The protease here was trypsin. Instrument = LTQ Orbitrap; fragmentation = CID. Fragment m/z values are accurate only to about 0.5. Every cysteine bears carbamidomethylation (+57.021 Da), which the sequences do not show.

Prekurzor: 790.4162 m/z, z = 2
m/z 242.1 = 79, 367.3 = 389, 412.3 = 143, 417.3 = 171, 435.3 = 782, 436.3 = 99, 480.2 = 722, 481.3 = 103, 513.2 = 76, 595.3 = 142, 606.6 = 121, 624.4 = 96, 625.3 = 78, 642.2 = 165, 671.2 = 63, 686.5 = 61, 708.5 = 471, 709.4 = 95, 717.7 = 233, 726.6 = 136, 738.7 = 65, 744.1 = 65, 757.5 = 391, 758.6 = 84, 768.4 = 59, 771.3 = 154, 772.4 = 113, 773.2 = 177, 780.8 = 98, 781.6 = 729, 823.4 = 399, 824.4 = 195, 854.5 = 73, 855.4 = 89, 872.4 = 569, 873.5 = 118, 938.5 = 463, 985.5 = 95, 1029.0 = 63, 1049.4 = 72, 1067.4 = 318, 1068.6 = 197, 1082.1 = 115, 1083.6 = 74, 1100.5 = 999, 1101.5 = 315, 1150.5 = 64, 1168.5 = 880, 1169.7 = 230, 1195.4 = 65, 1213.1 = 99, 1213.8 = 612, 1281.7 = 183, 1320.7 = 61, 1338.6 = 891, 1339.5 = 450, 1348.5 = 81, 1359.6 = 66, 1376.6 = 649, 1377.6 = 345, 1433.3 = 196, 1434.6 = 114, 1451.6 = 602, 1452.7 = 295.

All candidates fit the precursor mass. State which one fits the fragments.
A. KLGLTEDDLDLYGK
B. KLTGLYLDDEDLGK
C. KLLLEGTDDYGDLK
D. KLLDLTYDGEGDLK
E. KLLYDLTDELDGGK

The answer is A. Counting the matched b and y ions gives 25 for A, 9 for B, 10 for C, 9 for D and 10 for E.

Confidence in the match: almost certain
Ion assignments: y3 at 367.3 | y4 at 480.2 | y5 at 595.3 | y6 at 708.5 | y7 at 823.4 | y8 at 938.5 | y9 at 1067.4 | y10 at 1168.5 | y11 at 1281.7 | y12 at 1338.6 | y13 at 1451.6 | y13++ at 726.6 | b2 at 242.1 | b4 at 412.3 | b5 at 513.2 | b6 at 642.2 | b7 at 757.5 | b8 at 872.4 | b9 at 985.5 | b10 at 1100.5 | b11 at 1213.8 | b12 at 1376.6 | y9-H2O at 1049.4 | y10-H2O at 1150.5 | y12-H2O at 1320.7 | y13-NH3 at 1434.6 | b6-H2O at 624.4 | b8-H2O at 854.5 | b8-NH3 at 855.4 | b10-NH3 at 1083.6 | b11-H2O at 1195.4 | b12-NH3 at 1359.6 | p-H2O++ at 781.6 | y4 isotope at 481.3 | y6 isotope at 709.4 | b7 isotope at 758.6 | y7 isotope at 824.4 | b8 isotope at 873.5 | y9 isotope at 1068.6 | b10 isotope at 1101.5 | y12 isotope at 1339.5 | b12 isotope at 1377.6 | y13 isotope at 1452.7